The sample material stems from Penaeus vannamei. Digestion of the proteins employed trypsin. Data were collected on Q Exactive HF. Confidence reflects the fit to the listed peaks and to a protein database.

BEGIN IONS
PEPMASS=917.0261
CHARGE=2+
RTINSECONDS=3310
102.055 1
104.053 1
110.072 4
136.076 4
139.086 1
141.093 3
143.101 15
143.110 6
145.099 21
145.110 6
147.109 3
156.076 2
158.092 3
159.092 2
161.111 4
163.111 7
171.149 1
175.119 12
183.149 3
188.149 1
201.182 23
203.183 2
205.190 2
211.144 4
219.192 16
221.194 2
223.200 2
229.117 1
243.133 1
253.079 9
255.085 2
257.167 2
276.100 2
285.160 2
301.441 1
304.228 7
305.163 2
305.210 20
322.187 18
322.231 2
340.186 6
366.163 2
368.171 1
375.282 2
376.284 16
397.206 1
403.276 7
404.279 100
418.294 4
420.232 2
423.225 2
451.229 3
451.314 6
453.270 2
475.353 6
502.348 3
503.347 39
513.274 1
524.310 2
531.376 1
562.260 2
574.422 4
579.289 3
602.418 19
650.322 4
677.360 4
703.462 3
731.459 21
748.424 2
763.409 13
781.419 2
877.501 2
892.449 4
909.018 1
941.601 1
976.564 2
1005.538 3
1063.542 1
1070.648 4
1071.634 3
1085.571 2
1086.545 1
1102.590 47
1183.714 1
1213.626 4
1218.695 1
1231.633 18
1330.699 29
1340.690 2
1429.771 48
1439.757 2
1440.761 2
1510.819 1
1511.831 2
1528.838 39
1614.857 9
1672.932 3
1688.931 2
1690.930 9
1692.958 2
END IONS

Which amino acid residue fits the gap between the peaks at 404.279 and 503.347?
Peak-to-peak difference 99.068; matches valine (V), residue mass 99.068.

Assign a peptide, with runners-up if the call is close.
(+304.21)-VVVEPLELAQEFR
Estimated confidence: secure, 99%

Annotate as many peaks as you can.
102.055 (imm(E)); 158.092 (y1-NH3+); 175.119 (y1+); 183.149 (int. PL-CO); 211.144 (int. PL); 229.117 (int. VE); 243.133 (int. LE); 305.163 (y2-NH3+); 322.187 (y2+); 340.186 (int. EPL); 376.284 (a1+); 404.279 (b1+); 451.229 (y3+); 453.270 (int. PLEL); 475.353 (a2+); 503.347 (b2+); 524.310 (int. PLELA); 562.260 (y4-NH3+); 574.422 (a3+); 579.289 (y4+); 602.418 (b3+); 650.322 (y5+); 703.462 (a4+); 731.459 (b4+); 763.409 (y6+); 892.449 (y7+); 941.601 (b6+); 1005.538 (y8+); 1070.648 (b7+); 1085.571 (y9-NH3+); 1102.590 (y9+); 1183.714 (b8+); 1213.626 (y10-H2O+); 1231.633 (y10+); 1330.699 (y11+); 1429.771 (y12+)

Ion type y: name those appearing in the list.
y1, y2, y3, y4, y5, y6, y7, y8, y9, y10, y11 and y12.

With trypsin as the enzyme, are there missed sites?
It has none.